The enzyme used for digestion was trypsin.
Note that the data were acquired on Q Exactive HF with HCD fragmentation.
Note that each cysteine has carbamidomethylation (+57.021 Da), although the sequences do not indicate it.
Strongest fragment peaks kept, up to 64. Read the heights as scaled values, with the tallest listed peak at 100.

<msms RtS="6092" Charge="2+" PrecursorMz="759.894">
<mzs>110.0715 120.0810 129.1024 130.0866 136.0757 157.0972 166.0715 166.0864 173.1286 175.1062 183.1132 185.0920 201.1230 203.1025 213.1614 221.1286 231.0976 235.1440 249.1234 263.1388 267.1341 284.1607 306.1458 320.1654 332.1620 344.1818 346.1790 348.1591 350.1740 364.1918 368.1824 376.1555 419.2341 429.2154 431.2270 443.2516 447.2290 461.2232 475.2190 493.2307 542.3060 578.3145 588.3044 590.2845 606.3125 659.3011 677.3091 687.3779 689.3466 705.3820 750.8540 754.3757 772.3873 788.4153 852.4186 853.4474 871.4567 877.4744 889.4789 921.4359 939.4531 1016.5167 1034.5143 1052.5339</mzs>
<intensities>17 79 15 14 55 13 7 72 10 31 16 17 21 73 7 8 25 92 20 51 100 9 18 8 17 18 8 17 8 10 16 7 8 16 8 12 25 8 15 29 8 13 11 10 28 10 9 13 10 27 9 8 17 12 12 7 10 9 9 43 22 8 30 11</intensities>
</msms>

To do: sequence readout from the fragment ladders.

The neutral mass calculated from the precursor m/z 759.894 and charge 2+ is 1517.773 Da.

From a start of water plus a proton (19.018), the y ions read from the C-terminal end:
y1 166.0864: +147.0686 = F
y2 267.1341: +101.0477 = T
y3 368.1824: +101.0483 = T
From the last y ion up to MH+: 1150.60 = residues left unassigned

The b ions, taken from the N-terminus, build up from a proton (1.007):
b2 263.1388: +262.1315 = a gap that may be V + Y (this step gives no order)
b4 493.2307: +230.0919 = a gap that may be E + T, or M + V (this step gives no order)
b5 606.3125: +113.0818 = L/I
b6 705.3820: +99.0695 = V
b7 852.4186: +147.0366 = M(+15.99)
b8 939.4531: +87.0345 = S
b9 1052.5339: +113.0808 = L/I

Across the two ladders, b 1052.5339 to the complement of y 368.1824: 99.07 = V

Sequence with mass gaps: <gap 262.1315><gap 230.0919>LVM[Oxidation]SLVTTF. I and L are not distinguished.

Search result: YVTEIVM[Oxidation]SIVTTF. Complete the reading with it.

YV accounts for the 262.1315 gap (calc. 262.132).
TE accounts for the 230.0919 gap (calc. 230.090).
Calculated mass 1517.769 Da; observed 1517.773 Da.

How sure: confident, 99%
Peak assignments: 166.0864 y1, 267.1341 y2, 368.1824 y3, 263.1388 b2, 493.2307 b4, 606.3125 b5, 705.3820 b6, 852.4186 b7, 939.4531 b8, 1052.5339 b9, 249.1234 y2-H2O, 350.1740 y3-H2O, 346.1790 b3-H2O, 475.2190 b4-H2O, 588.3044 b5-H2O, 687.3779 b6-H2O, 788.4153 b7-CH4SO, 921.4359 b8-H2O, 1034.5143 b9-H2O, 235.1440 a2, 578.3145 a5, 173.1286 int VT-CO, 175.1062 int TT-CO, 183.1132 int VT-H2O, 185.0920 int TT-H2O, 201.1230 int VT, 203.1025 int TT, 213.1614 int IV, 231.0976 int TE, 344.1818 int TEI, 348.1591 int M[Oxidation]SI, 443.2516 int VTEI, 447.2290 int IVM[Oxidation]S, 120.0810 F immonium, 136.0757 Y immonium